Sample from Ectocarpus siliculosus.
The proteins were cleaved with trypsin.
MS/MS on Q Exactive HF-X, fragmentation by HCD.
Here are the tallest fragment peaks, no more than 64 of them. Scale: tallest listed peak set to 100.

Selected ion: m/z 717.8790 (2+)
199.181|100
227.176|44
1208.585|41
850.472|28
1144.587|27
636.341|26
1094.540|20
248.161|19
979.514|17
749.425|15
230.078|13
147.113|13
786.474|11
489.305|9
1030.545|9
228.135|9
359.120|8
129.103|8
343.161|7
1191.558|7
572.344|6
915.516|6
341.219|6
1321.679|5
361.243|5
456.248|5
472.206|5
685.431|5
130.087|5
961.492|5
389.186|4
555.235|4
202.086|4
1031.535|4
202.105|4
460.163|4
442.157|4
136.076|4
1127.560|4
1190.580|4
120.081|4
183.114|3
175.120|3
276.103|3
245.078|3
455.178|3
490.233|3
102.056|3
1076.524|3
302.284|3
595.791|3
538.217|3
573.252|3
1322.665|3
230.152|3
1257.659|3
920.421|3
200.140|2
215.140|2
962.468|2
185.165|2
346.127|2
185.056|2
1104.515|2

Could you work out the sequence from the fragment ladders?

From precursor m/z 717.8790 and charge 2+, the neutral mass comes to 1433.743 Da.

We read the y series from the C-terminus, starting from water plus a proton (19.018):
y1 147.113: +128.095 = K
y2 248.161: +101.048 = T
y3 361.243: +113.082 = L/I
y4 489.305: +128.062 = Q
y5 636.341: +147.036 = M(+15.99)
y6 749.425: +113.084 = L/I
y7 850.472: +101.047 = T
y8 979.514: +129.042 = E
y9 1094.540: +115.026 = D
y10 1208.585: +114.045 = N
y11 1321.679: +113.094 = L/I
From the end of the y ladder to the whole peptide (MH+): 113.07 = L/I

b series from the N-terminal end, starting value H+ (1.007):
b2 227.176: +226.169 = maybe L/I + L/I
b3 341.219: +114.043 = N
b4 456.248: +115.029 = D

ILNDETIM(ox)QLTK is the matched peptide, and its calculated mass is 1433.744 Da. Telling L from I takes more than these masses.

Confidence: very strong, 99%
Labelled peaks:
| m/z | ion |
|---|---|
| 102.056 | imm(E) |
| 129.103 | y1-18 |
| 130.087 | y1-17 |
| 147.113 | y1 |
| 199.181 | a2 |
| 200.140 | LN-28 internal |
| 215.140 | TI internal |
| 227.176 | b2 |
| 228.135 | LN internal |
| 230.078 | ND internal |
| 230.152 | y2-18 |
| 245.078 | DE internal |
| 248.161 | y2 |
| 276.103 | M(ox)Q internal |
| 341.219 | b3 |
| 343.161 | LND internal |
| 346.127 | DET internal |
| 359.120 | NDE internal |
| 361.243 | y3 |
| 389.186 | IM(ox)Q internal |
| 456.248 | b4 |
| 472.206 | LNDE internal |
| 489.305 | y4 |
| 490.233 | TIM(ox)Q internal |
| 572.344 | y5-64 |
| 595.791 | y10-18^2+ |
| 636.341 | y5 |
| 685.431 | y6-64 |
| 749.425 | y6 |
| 786.474 | y7-64 |
| 850.472 | y7 |
| 915.516 | y8-64 |
| 979.514 | y8 |
| 1030.545 | y9-64 |
| 1076.524 | y9-18 |
| 1094.540 | y9 |
| 1144.587 | y10-64 |
| 1190.580 | y10-18 |
| 1191.558 | y10-17 |
| 1208.585 | y10 |
| 1321.679 | y11 |